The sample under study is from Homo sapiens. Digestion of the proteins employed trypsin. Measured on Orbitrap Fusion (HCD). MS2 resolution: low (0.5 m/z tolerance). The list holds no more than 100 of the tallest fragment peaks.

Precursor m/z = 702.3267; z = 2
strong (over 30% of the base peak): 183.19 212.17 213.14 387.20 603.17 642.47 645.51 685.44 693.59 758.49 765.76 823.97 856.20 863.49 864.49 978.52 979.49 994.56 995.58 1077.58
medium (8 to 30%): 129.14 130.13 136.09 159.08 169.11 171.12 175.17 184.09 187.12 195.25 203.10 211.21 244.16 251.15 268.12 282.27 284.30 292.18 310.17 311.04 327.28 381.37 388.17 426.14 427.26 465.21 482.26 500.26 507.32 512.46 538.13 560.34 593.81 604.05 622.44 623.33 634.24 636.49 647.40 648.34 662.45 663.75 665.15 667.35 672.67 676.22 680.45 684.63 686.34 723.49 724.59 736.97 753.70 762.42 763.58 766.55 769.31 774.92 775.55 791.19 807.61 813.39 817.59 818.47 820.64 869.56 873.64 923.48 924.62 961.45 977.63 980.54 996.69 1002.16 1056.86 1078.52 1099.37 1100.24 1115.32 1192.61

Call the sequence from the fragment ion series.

The precursor's neutral mass is 1402.639 Da, given m/z 702.3267 and charge 2+.

From the C-terminus, the y series, with water plus one proton (19.018) as its origin:
y1 175.17: +156.15 = R
y3 387.20: +212.03 = possibly D + P, or L/I + V
y4 500.26: +113.06 = L/I
y5 647.40: +147.14 = F
y6 762.42: +115.02 = maybe D
y7 863.49: +101.07 = T
y8 978.52: +115.03 = D
y9 1077.58: +99.06 = V
y10 1192.61: +115.03 = D
Difference between MH+ and the last y ion: 211.04 = possibly N + P

b series | from N-terminus | start H+ (1.007):
b2 212.17: +211.16 = possibly N + P
b3 327.28: +115.11 = D
b4 426.14: +98.86 = V
b6 642.47: +216.33 = possibly C + L/I, or D + T, or E + S

So far the sequence reads (211.16 Da)DVDT(115.02 Da)FL(212.03 Da)R, with masses in place of the unread parts. Leu and Ile weigh the same, so both are written L.

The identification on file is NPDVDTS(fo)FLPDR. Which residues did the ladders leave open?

The gap of 211.16 is NP, calculated 211.096.
The gap of 115.02 is S(fo), calculated 115.027.
The gap of 212.03 is PD, calculated 212.080.
The peptide's calculated mass is 1402.636 Da.

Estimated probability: 85%
Labelled peaks:
175.17: y1
212.17: b2
310.17: b3-NH3
327.28: b3
387.20: y3
388.17: y3 iso1
426.14: b4
500.26: y4
642.47: b6
645.51: y11++
647.40: y5
693.59: precursor-H2O++
762.42: y6
763.58: y6 iso1
863.49: y7
864.49: y7 iso1
961.45: y8-NH3
978.52: y8
979.49: y8 iso1
1077.58: y9
1078.52: y9 iso1
1192.61: y10